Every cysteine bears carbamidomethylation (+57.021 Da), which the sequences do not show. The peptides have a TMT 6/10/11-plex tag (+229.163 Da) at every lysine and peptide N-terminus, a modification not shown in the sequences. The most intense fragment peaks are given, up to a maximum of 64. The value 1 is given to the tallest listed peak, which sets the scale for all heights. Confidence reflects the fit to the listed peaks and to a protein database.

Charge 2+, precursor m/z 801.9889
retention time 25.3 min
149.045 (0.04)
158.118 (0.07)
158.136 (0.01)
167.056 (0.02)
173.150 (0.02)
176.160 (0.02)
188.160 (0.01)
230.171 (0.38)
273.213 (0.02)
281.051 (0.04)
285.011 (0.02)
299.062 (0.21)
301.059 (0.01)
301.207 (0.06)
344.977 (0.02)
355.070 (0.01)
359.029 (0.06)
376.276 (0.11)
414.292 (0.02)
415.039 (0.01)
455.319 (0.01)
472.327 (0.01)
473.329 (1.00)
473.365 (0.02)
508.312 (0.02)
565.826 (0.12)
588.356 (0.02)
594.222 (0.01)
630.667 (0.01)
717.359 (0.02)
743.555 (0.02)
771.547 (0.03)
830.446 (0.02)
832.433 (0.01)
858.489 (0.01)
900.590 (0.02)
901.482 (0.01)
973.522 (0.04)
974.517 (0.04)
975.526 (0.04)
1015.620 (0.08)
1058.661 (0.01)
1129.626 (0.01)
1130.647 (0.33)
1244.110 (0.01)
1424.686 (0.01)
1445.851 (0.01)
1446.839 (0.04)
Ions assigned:
y1 +K 376.276
y2 +P 473.329
y3 +D 588.356
y5 +ED 832.433
b1 +A 301.207
b2 +L 414.292
b3 +K 771.547
b4 +E 900.590
b5 +D 1015.620
b5++ 508.312
b6 +D 1130.647
b6++ 565.826
y2-H2O 455.319
a1 273.213
a3 743.555
internal KEDD 717.359
cleaved tag 230.171
Best hit: ALKEDDPK (near certain)
Mods: only the fixed ones; Elemental formula: C63[13C]12H126N13[15N]3O21; Precursor mass error: +2.2 ppm; Matched intensity: 72%; Bonds covered: 7 of 7

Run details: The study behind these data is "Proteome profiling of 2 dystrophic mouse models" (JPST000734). Sample: Mus musculus. Protease used: trypsin. Fragmentation was carried out by HCD, with Q Exactive as the instrument.